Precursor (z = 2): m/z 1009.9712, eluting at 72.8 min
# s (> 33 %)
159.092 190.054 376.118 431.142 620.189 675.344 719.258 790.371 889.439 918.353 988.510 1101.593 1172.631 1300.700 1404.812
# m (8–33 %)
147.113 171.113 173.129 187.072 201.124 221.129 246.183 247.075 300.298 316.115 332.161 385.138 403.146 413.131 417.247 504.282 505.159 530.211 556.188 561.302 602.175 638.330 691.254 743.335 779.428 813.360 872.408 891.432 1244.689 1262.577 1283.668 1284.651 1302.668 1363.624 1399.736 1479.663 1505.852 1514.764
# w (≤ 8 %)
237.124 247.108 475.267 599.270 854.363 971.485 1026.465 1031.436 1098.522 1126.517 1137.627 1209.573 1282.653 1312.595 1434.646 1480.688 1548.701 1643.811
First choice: (ac)-M(ox)GEEDVQALVVDNGSGNVK (secure)
Modifications: acetylation on the N-terminus and oxidation on M1
Share of listed intensity explained: 71%
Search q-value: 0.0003
Protein: Actin-1 (ACT1, Q8I4X0)
Protein positions: 1-19
Neutral mass: 2017.928 Da
Identified fragments: y9 = 889.439, b5 = 620.189, b8 = 918.353, int. GEED = 431.142, y10 = 988.510, y12 = 1172.631, b1 = 190.054, y8 = 790.371, b6 = 719.258, y11 = 1101.593, y13 = 1300.700, b3 = 376.118, y7 = 675.344, y13-NH3 = 1283.668, int. GE = 187.072, int. GEE = 316.115, b4 = 505.159, y6 = 561.302, b5-H2O = 602.175, b2 = 247.075, y4 = 417.247, y1 = 147.113, y9-NH3 = 872.408, y2 = 246.183, y5 = 504.282, b5-CH4SO = 556.188, y10-NH3 = 971.485, b9 = 1031.436

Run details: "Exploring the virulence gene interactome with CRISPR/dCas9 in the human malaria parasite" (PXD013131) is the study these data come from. The sample was taken from Plasmodium falciparum 3D7. Recorded for this sample: strain: 3D7. Digest: trypsin. These are HCD spectra acquired on Q Exactive HF-X.